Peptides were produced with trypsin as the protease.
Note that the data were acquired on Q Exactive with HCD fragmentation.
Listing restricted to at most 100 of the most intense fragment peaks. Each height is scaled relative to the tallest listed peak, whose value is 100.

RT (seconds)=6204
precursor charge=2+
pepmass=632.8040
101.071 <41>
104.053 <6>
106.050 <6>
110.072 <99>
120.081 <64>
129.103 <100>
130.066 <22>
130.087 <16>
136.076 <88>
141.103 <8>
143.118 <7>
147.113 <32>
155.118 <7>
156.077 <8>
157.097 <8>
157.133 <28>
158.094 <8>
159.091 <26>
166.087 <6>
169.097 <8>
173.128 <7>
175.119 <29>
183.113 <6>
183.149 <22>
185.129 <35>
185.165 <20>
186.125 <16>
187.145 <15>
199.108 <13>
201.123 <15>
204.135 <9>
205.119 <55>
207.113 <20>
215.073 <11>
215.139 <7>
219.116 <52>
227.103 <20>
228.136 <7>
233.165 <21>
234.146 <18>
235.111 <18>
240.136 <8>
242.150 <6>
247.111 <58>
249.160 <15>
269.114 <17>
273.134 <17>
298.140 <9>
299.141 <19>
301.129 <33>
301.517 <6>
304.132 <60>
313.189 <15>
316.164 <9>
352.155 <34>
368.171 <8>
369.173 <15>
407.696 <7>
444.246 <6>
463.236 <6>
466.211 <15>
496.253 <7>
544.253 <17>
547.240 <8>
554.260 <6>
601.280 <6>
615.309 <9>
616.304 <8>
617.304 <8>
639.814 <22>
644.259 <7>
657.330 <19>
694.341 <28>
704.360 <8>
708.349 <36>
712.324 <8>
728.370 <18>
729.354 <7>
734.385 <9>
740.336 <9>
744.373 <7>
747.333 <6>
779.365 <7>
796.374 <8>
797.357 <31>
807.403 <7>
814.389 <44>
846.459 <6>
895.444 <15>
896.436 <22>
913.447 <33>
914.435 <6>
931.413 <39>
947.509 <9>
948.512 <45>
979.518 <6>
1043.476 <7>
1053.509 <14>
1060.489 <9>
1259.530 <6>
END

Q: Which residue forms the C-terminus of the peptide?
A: Serine, S.

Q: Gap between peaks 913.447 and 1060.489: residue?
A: The difference is 147.042, which corresponds to methionine (M) with oxidation, residue mass 147.035.

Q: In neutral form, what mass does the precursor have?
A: 1263.593 Da, found by subtracting 1.00728 from the m/z and multiplying the difference by 2.

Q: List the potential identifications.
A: {"LAQSNGWGVM[Oxidation]VS": "very strong, 99%"}

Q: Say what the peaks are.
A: 101.071 imm(Q) | 104.053 imm(M) | 106.050 y1 | 157.133 a2 | 159.091 imm(W) | 185.129 b2 | 205.119 y2 | 301.129 int GWG | 304.132 int GVM[Oxidation] | 313.189 b3 | 352.155 y3 | 444.246 y5-CH4SO | 496.253 b5-H2O | 554.260 b6-NH3 | 740.336 b7-NH3 | 796.374 b8-H2O | 797.357 b8-NH3 | 814.389 b8 | 895.444 b9-H2O | 896.436 b9-NH3 | 913.447 b9 | 1043.476 b10-NH3 | 1060.489 b10

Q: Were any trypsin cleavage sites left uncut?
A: Count: 0.

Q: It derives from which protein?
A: Alpha-enolase (ENO1, P51913, Gallus gallus), residues 359 to 370; it is shared, with other genes numbering 21.

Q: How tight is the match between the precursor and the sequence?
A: Calculation gives m/z 632.8032, hence an error of +1.3 ppm.

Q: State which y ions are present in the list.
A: y1, y2 and y3.